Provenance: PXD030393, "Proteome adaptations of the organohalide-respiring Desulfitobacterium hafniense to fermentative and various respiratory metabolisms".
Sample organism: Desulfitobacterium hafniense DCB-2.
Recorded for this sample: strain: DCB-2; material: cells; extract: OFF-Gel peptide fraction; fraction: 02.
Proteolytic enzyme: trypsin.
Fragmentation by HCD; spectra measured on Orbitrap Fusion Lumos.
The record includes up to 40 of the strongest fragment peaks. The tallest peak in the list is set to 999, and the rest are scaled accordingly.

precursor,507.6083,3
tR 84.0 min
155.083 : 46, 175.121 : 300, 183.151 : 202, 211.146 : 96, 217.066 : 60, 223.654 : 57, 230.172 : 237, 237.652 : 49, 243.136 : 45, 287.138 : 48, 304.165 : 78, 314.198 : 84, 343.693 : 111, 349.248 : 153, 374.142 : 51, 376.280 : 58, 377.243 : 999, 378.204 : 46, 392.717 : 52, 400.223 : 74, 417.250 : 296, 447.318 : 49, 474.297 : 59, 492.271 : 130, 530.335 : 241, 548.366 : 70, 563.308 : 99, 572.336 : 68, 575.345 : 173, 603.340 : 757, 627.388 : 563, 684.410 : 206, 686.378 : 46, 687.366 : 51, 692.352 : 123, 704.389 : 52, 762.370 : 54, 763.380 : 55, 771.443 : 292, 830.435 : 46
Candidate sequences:
  (+229.16)-FPEM(+15.99)SGPILER (confidence 99%)
Modifications: a TMT 6/10/11-plex tag on the N-terminus and oxidation on M4; Precursor mass error: +8.1 ppm; Explained intensity: 81%; Bond coverage: 10 of 10; From protein: 4Fe-4S ferredoxin-type domain-containing protein (Dhaf_3083, B8G045); Location: 655-665; Order not fixed by the main ion series: none
Annotation: 155.083 = int(GP), 175.121 = y1, 183.151 = int(PI-CO), 211.146 = int(PI), 230.172 = whole tag, 243.136 = int(LE), 287.138 = y2-NH3, 304.165 = y2, 314.198 = y5^2, 349.248 = a1, 374.142 = int(PEM(+15.99)), 377.243 = b1, 400.223 = y3-NH3, 417.250 = y3, 474.297 = b2, 530.335 = y4, 575.345 = a3, 603.340 = b3, 627.388 = y5, 684.410 = y6, 686.378 = b4-CH4SO, 771.443 = y7, 830.435 = b6-CH4SO
Probable second peptide in the scan: (+229.16)-FDAEAADFHIR (3+), giving 492.271 = b2, 563.308 = b3, 572.336 = y4, 687.366 = y5, 692.352 = b4